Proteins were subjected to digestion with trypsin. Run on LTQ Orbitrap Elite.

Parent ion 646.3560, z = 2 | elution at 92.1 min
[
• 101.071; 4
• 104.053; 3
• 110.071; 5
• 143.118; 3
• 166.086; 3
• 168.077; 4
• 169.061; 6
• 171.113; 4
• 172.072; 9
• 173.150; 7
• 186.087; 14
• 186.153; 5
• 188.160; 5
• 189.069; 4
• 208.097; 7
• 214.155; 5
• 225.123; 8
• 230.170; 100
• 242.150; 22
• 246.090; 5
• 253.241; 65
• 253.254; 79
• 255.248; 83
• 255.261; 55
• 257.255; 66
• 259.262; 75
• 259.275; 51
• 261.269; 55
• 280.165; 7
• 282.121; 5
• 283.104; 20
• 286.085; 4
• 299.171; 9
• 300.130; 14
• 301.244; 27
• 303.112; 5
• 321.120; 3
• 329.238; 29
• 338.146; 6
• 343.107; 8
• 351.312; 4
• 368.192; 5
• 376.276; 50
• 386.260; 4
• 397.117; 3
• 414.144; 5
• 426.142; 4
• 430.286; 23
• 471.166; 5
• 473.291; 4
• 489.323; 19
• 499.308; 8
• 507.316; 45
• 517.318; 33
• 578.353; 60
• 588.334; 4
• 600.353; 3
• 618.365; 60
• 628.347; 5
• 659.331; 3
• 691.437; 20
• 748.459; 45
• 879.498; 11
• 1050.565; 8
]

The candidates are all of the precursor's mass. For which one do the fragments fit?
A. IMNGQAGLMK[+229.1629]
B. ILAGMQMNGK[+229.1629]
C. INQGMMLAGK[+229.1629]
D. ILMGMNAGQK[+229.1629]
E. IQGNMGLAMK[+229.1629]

Option: E; peptide: IQGNMGLAMK[+229.1629].

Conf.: 0.99
Peaks accounted for: intact tag (230.170), y3 (578.353), y1 (376.276), y5 (748.459), y2 (507.316), b2 (242.150), y4 (691.437), internal QGN (300.130), y6 (879.498), b3 (299.171), y8 (1050.565), b2-NH3 (225.123), a2 (214.155), internal GNM (303.112), imm. Q (101.071), imm. M (104.053)